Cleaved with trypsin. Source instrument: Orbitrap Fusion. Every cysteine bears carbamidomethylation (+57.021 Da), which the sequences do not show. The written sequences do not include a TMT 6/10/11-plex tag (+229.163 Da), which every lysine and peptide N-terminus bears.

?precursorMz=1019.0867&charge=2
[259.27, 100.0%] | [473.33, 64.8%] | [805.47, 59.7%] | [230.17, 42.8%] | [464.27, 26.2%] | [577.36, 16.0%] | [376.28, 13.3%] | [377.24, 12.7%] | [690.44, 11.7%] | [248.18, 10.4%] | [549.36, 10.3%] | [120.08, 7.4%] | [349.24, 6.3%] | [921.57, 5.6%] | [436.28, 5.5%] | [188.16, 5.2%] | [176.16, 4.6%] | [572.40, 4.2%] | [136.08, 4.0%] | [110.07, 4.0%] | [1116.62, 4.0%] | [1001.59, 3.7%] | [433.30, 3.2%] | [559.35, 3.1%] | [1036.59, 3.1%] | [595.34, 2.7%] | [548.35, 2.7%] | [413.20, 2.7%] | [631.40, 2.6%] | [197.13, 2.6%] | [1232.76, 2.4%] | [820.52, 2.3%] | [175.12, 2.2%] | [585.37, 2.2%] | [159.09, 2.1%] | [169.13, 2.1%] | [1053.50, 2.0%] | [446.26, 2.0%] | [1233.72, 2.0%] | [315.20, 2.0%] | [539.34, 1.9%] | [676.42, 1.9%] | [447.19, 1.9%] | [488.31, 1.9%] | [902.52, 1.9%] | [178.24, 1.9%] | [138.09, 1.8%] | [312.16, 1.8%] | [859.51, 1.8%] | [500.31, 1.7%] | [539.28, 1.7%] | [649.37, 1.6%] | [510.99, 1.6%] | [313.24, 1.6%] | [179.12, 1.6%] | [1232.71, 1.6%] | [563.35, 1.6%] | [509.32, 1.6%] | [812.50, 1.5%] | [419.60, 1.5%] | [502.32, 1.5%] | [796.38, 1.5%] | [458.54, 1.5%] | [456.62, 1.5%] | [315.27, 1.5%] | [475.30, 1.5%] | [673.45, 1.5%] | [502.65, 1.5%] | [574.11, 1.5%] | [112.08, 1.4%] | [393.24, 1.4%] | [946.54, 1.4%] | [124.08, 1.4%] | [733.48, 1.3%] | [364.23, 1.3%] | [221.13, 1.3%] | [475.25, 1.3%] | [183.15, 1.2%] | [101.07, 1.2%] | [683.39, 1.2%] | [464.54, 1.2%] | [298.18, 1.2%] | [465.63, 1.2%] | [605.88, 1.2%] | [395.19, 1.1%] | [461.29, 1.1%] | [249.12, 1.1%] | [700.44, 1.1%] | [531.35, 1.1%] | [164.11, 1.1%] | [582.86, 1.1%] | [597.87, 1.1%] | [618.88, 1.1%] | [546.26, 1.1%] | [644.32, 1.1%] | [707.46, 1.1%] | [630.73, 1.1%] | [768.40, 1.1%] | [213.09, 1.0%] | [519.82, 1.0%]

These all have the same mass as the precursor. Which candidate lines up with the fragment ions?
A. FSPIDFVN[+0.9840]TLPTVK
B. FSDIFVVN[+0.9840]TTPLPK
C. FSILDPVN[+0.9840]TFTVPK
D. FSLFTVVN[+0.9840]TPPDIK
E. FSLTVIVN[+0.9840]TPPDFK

Answer: C, FSILDPVN[+0.9840]TFTVPK.

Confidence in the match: very high
Explained peaks:
F immonium: 120.08
int(PV-CO): 169.13
int(PV): 197.13
int(DP): 213.09
int(TF-CO): 221.13
tag ion: 230.17
int(TF): 249.12
int(TVP): 298.18
int(DPV): 312.16
a1: 349.24
y1: 376.28
b1: 377.24
int(PVN[+0.9840]T): 413.20
a2: 436.28
b2-H2O: 446.26
b2: 464.27
y2: 473.33
a3: 549.36
b3-H2O: 559.35
y3: 572.40
b3: 577.36
y4: 673.45
b4: 690.44
b5: 805.47
y5: 820.52
b6: 902.52
y6: 921.57
b7: 1001.59
y7: 1036.59
b8: 1116.62
y9: 1232.71
y9 iso1: 1233.72